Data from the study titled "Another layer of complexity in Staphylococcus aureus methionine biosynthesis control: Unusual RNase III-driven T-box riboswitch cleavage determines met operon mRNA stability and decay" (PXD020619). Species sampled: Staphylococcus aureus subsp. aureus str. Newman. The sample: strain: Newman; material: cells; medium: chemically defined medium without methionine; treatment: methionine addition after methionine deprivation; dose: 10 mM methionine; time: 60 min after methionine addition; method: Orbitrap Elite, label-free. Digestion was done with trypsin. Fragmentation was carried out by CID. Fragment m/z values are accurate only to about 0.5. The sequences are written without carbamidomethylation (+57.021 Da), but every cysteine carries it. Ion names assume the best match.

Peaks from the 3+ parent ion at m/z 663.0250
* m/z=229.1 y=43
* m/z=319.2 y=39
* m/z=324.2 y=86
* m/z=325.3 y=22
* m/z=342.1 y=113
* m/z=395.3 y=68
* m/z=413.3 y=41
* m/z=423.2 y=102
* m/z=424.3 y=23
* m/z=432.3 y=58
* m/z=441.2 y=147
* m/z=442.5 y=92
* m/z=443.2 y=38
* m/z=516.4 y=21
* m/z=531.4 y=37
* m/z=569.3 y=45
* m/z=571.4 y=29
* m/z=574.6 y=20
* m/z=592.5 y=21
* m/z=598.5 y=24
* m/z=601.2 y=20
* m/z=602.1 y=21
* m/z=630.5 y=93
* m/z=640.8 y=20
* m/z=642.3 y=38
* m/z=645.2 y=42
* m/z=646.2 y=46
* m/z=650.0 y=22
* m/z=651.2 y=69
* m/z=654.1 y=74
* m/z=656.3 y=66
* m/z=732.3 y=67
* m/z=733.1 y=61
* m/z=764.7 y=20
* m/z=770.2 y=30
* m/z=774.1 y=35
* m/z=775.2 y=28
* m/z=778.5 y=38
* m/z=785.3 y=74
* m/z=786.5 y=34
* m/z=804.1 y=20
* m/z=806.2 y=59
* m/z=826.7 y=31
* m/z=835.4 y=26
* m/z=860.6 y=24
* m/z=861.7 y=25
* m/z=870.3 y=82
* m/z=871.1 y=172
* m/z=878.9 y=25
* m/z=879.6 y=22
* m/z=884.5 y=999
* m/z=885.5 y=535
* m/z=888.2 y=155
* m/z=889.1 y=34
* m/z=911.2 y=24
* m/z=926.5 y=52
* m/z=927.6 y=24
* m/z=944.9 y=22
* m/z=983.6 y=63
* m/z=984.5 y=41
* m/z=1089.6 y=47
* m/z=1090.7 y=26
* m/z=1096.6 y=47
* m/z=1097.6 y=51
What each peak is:
y(3) +SGR 319.2
y(4) +I 432.3
y(5) +H 569.3
y(6) +S 656.3
y(7) +E 785.3
y(9) 2+ +YL 531.4
y(15) 2+ 888.2
y(16) 3+ +I 630.5
b(4) 441.2
b(8) 926.5
b(9) +Y 1089.6
b(13) 2+ 778.5
b(4)-H2O 423.2
b(4)-H2O isotope 424.3
b(8) isotope 927.6
b(9) isotope 1090.7
Peptide matches:
#1 VIIDRVTEYLESHISGR, probability 0.99
Matched intensity: 22%
Protein match: Pantothenate synthetase (panC, A6QK85)
Protein positions: 223-239
Taxon: Staphylococcus aureus